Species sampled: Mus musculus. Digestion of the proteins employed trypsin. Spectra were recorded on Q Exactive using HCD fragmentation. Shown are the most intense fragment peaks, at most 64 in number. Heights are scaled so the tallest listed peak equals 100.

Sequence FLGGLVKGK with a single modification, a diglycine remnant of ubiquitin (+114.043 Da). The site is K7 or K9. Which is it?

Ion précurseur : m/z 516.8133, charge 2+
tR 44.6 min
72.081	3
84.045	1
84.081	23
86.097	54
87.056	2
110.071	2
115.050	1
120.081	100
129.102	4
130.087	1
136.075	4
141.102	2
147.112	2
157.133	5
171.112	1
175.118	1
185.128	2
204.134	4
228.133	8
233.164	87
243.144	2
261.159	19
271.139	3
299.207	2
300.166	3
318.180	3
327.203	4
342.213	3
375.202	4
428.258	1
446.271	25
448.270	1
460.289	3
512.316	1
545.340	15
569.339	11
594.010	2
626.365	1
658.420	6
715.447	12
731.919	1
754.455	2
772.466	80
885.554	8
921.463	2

When tested against y1 at 147.112 and y2 at 204.134, the placement at K7 holds and the placement at K9 does not. The peptide is FLGGLVK[+114.0429]GK, with the modification on K7.

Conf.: secure
Assigned peaks: 147.11 is y1; 204.13 is y2; 446.27 is y3; 545.34 is y4; 658.42 is y5; 715.45 is y6; 772.47 is y7; 885.55 is y8; 261.16 is b2; 318.18 is b3; 375.20 is b4; 129.10 is y1-H2O; 130.09 is y1-NH3; 428.26 is y3-H2O; 569.34 is b6-H2O; 233.16 is a2; 87.06 is int(GG-CO); 115.05 is int(GG); 171.11 is int(LG); 228.13 is int(LGG); 300.17 is int(K[+114.0429]G); 327.20 is int(GGLV); 342.21 is int(VK[+114.0429]); 512.32 is int(GLVK[+114.0429]); 72.08 is imm V; 84.08 is imm K-NH3; 86.10 is imm L/I; 120.08 is imm F